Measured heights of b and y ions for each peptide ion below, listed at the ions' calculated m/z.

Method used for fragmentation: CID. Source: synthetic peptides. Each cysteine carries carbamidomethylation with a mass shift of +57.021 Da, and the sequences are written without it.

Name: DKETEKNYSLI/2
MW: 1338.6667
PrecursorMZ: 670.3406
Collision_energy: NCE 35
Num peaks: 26
244.129 95 b2
245.186 112 y2
302.135 6 b5^2+
332.218 24 y3
366.182 5 b6^2+
369.213 12 y6^2+
373.172 177 b3
423.204 16 b7^2+
474.219 137 b4
484.258 9 y8^2+
495.281 42 y4
504.735 93 b8^2+
548.251 185 b9^2+
603.262 353 b5
604.793 999 b10^2+
609.324 43 y5
612.827 446 y10^2+
731.357 167 b6
737.419 239 y6
845.400 85 b7
866.462 156 y7
967.509 389 y8
1008.463 273 b8
1095.495 299 b9
1096.552 464 y9
1208.579 76 b10

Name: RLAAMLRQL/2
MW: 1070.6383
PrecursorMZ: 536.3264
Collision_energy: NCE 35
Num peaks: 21
260.160 41 y2
265.176 43 y4^2+
270.192 35 b2
272.157 1 b5^2+
328.699 16 b6^2+
341.230 40 b3
366.215 13 y6^2+
406.750 999 b7^2+
412.267 105 b4
416.262 68 y3
458.276 23 y8^2+
470.779 681 b8^2+
529.346 54 y4
543.307 246 b5
656.391 389 b6
660.386 56 y5
731.423 93 y6
802.460 281 y7
812.492 84 b7
915.544 276 y8
940.551 23 b8

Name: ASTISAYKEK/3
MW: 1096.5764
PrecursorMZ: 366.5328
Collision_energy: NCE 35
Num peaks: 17
147.113 368 y1
159.076 64 b2
260.124 43 b3
276.155 77 y2
284.160 17 y4^2+
319.679 93 y5^2+
363.195 37 y6^2+
373.208 16 b4
404.250 23 y3
419.737 19 y7^2+
460.240 12 b5
470.261 599 y8^2+
476.243 999 b9^2+
513.777 167 y9^2+
567.314 10 y4
694.341 20 b7
822.436 49 b8

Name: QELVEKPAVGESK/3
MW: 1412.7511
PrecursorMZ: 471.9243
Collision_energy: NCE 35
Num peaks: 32
147.113 25 y1
182.097 1 y3^2+
210.608 12 y4^2+
234.145 641 y2
258.108 105 b2
260.142 53 y5^2+
344.187 999 y7^2+
363.187 12 y3
364.203 15 b6^2+
371.193 45 b3
408.235 620 y8^2+
420.209 280 y4
448.248 21 b8^2+
470.261 1 b4
472.756 3 y9^2+
519.277 172 y5
522.290 884 y10^2+
526.293 20 b10^2+
578.832 634 y11^2+
590.314 199 y6
590.814 199 b11^2+
599.304 49 b5
634.330 74 b12^2+
643.354 58 y12^2+
687.367 697 y7
727.398 32 b6
815.462 14 y8
824.451 1 b7
895.488 11 b8
944.505 2 y9
994.557 2 b9
1051.578 1 b10

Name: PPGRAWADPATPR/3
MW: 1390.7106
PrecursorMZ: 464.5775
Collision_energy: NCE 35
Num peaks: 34
136.589 5 y2^2+
175.119 19 y1
187.113 8 y3^2+
195.113 5 b2
204.621 1 b4^2+
240.140 5 b5^2+
252.134 3 b3
271.158 60 y5^2+
272.172 12 y2
333.180 24 b6^2+
364.190 6 y7^2+
368.698 20 b7^2+
373.219 33 y3
408.235 34 b4
426.212 999 b8^2+
444.257 56 y4
474.738 4 b9^2+
479.272 7 b5
492.749 5 y9^2+
510.257 6 b10^2+
541.309 602 y5
560.780 16 b11^2+
570.799 9 y10^2+
599.310 56 y11^2+
609.307 12 b12^2+
647.836 669 y12^2+
656.336 18 y6
665.352 22 b6
727.373 7 y7
736.389 14 b7
851.416 23 b8
913.453 1 y8
984.490 2 y9
1120.553 1 b11

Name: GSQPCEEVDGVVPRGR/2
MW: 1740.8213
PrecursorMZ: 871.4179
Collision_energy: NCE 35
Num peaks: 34
273.119 2 b3
388.242 11 y3
428.243 7 y8^2+
477.778 6 y9^2+
485.294 44 y4
530.203 8 b5
542.299 66 y10^2+
584.363 219 y5
606.820 9 y11^2+
659.245 31 b6
683.431 9 y6
686.836 6 y12^2+
735.362 144 y13^2+
740.453 999 y7
755.851 7 b14^2+
784.362 4 b15^2+
788.288 45 b7
799.391 16 y14^2+
842.907 11 y15^2+
855.480 33 y8
887.356 31 b8
954.548 26 y9
1002.383 211 b9
1059.405 4 b10
1083.591 23 y10
1158.473 12 b11
1212.633 10 y11
1257.542 18 b12
1354.594 2 b13
1372.664 4 y12
1469.717 8 y13
1510.695 13 b14
1567.717 10 b15
1597.775 1 y14

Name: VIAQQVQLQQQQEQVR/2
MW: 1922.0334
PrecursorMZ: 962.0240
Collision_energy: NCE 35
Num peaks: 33
274.187 44 y2
284.197 3 b3
402.246 229 y3
412.255 49 b4
522.265 27 y8^2+
531.289 393 y4
540.314 159 b5
578.807 2 y9^2+
639.382 354 b6
642.836 63 y10^2+
659.347 577 y5
692.371 9 y11^2+
756.400 61 y12^2+
767.441 323 b7
787.406 593 y6
820.429 223 y13^2+
855.948 505 y14^2+
880.525 661 b8
912.490 21 y15^2+
915.464 830 y7
1008.584 478 b9
1043.523 931 y8
1136.642 383 b10
1156.607 660 y9
1264.701 371 b11
1284.666 999 y10
1383.734 287 y11
1392.759 260 b12
1511.792 116 y12
1521.802 239 b13
1639.851 4 y13
1649.861 146 b14
1748.929 438 b15

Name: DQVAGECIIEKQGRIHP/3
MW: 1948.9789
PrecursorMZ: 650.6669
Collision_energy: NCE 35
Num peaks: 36
244.093 150 b2
253.130 5 y2
290.172 2 y5^2+
343.161 79 b3
354.201 3 y6^2+
366.214 7 y3
414.198 24 b4
418.248 15 y7^2+
471.220 17 b5
482.770 8 y8^2+
522.315 4 y4
539.312 7 y9^2+
579.336 20 y5
595.854 8 y10^2+
600.262 13 b6
675.869 20 y11^2+
686.332 4 b12^2+
707.395 9 y6
740.390 40 y12^2+
760.293 12 b7
768.901 464 y13^2+
792.894 3 b14^2+
804.420 999 y14^2+
835.490 7 y7
849.436 12 b15^2+
853.954 795 y15^2+
873.377 3 b8
917.965 300 b16^2+
917.983 300 y16^2+
964.532 2 y8
986.461 3 b9
1077.616 1 y9
1115.504 2 b10
1190.700 1 y10
1243.599 1 b11
1350.731 1 y11

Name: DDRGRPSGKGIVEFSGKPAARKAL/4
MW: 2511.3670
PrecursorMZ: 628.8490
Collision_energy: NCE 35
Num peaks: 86
194.085 1 b3^2+
203.139 2 y2
231.061 4 b2
233.117 2 b6^3+
242.826 3 y7^3+
244.171 2 y4^2+
281.135 2 b8^3+
285.524 2 y8^3+
300.646 14 b5^2+
304.531 1 y9^3+
315.208 3 y6^2+
331.234 8 y3
349.172 2 b6^2+
363.735 148 y7^2+
380.535 2 b11^3+
382.565 3 y11^3+
387.162 7 b3
392.688 4 b7^2+
413.558 5 b12^3+
421.199 8 b8^2+
425.579 3 y12^3+
427.782 14 y8^2+
444.184 3 b4
456.293 20 y9^2+
456.572 20 b13^3+
458.602 5 y13^3+
485.247 23 b9^2+
487.335 13 y4
496.296 17 y14^3+
499.809 25 y10^2+
505.595 20 b14^3+
513.757 18 b10^2+
515.303 15 y15^3+
534.606 14 b15^3+
553.613 21 b16^3+
558.002 141 y16^3+
558.372 141 y5
570.299 40 b11^2+
573.343 134 y11^2+
596.311 343 b17^3+
600.285 942 b5
606.019 31 y18^3+
619.834 35 b12^2+
629.409 2 y6
637.864 5 y12^2+
638.370 11 y19^3+
652.341 13 b19^3+
684.355 285 b13^2+
687.399 24 y13^2+
697.338 5 b6
709.411 45 y21^3+
726.462 999 y7
743.941 53 y14^2+
757.889 188 b14^2+
761.445 4 y22^3+
770.752 51 b22^3+
772.451 55 y15^2+
784.370 15 b7
794.431 16 b23^3+
799.787 13 y23^3+
801.405 169 b15^2+
829.916 456 b16^2+
836.499 48 y16^2+
841.391 9 b8
854.557 13 y8
865.010 16 y17^2+
893.963 198 b17^2+
908.526 3 y18^2+
911.578 25 y9
942.490 2 b18^2+
957.052 15 y19^2+
969.486 2 b9
998.611 15 y10
1013.527 3 b20^2+
1026.508 2 b10
1063.613 1 y21^2+
1091.577 1 b21^2+
1139.592 1 b11
1141.664 1 y22^2+
1145.679 4 y11
1155.625 1 b22^2+
1238.660 1 b12
1274.722 1 y12
1367.703 1 b13
1373.790 1 y13
1658.824 1 b16

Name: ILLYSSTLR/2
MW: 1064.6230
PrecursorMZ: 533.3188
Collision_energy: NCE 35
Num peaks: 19
175.119 9 y1
227.175 384 b2
238.645 1 y4^2+
282.161 1 y5^2+
288.203 19 y2
340.259 171 b3
389.251 34 y3
420.235 105 y7^2+
476.283 130 y4
476.777 130 y8^2+
503.323 95 b4
563.315 294 y5
590.355 30 b5
677.387 12 b6
726.378 541 y6
778.435 8 b7
839.462 999 y7
891.519 11 b8
952.546 48 y8

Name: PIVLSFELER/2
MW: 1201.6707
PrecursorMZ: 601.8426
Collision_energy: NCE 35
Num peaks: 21
175.119 28 y1
211.144 286 b2
304.162 45 y2
310.213 352 b3
347.182 4 y5^2+
417.246 71 y3
423.297 198 b4
447.240 13 y7^2+
496.774 42 y8^2+
510.329 157 b5
546.288 143 y4
553.316 26 y9^2+
657.397 23 b6
693.357 288 y5
780.389 756 y6
786.440 47 b7
893.473 644 y7
899.524 24 b8
992.541 999 y8
1028.566 61 b9
1105.625 43 y9

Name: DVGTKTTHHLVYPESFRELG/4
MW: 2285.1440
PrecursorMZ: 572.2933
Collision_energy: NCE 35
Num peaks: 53
189.123 21 y2
215.103 21 b2
251.137 4 b5^2+
272.124 3 b3
311.171 29 y5^2+
318.166 8 y3
326.498 5 b9^3+
352.185 2 b7^2+
354.687 159 y6^2+
364.193 4 b10^3+
373.172 9 b4
397.216 11 b11^3+
419.209 9 y7^2+
420.714 6 b8^2+
451.570 77 b12^3+
467.735 155 y8^2+
474.267 81 y4
482.917 9 y12^3+
489.244 23 b9^2+
501.267 22 b5
528.604 25 y13^3+
545.786 18 b10^2+
549.267 327 y9^2+
555.946 159 b15^3+
562.286 13 y14^3+
595.320 185 b11^2+
595.969 173 y15^3+
602.314 10 b6
604.969 20 b16^3+
621.336 133 y5
655.343 30 y11^2+
657.002 52 b17^3+
672.350 18 y17^3+
676.852 842 b12^2+
691.357 76 y18^3+
700.017 999 b18^3+
703.362 8 b7
708.367 369 y6
723.872 9 y12^2+
724.380 10 y19^3+
725.378 12 b13^2+
789.899 352 b14^2+
792.402 13 y13^2+
833.415 59 b15^2+
837.410 27 y7
840.421 15 b8
893.450 2 y15^2+
934.463 10 y8
957.497 6 y16^2+
977.480 7 b9
1049.521 2 b18^2+
1189.632 1 b11
1352.696 1 b12

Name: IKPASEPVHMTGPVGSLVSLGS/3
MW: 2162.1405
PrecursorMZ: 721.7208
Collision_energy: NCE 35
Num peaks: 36
242.186 63 b2
249.158 1 b5^2+
276.155 23 y3
339.239 1 b3
362.205 3 b7^2+
363.187 99 y4
410.276 3 b4
411.740 4 b8^2+
462.256 39 y5
480.269 26 b9^2+
497.308 4 b5
545.789 33 b10^2+
575.340 27 y6
596.313 62 b11^2+
626.351 29 b6
662.372 999 y7
671.345 24 y14^2+
673.350 7 b13^2+
723.404 1 b7
769.406 19 y16^2+
794.911 221 b16^2+
818.462 2 y9
822.472 12 b8
833.927 4 y17^2+
877.443 30 y18^2+
912.962 3 y19^2+
915.515 10 y10
959.531 6 b9
1025.536 5 y21^2+
1073.584 8 y12
1090.571 1 b10
1191.619 3 b11
1204.624 10 y13
1248.641 3 b12
1341.683 1 y14
1537.804 1 y16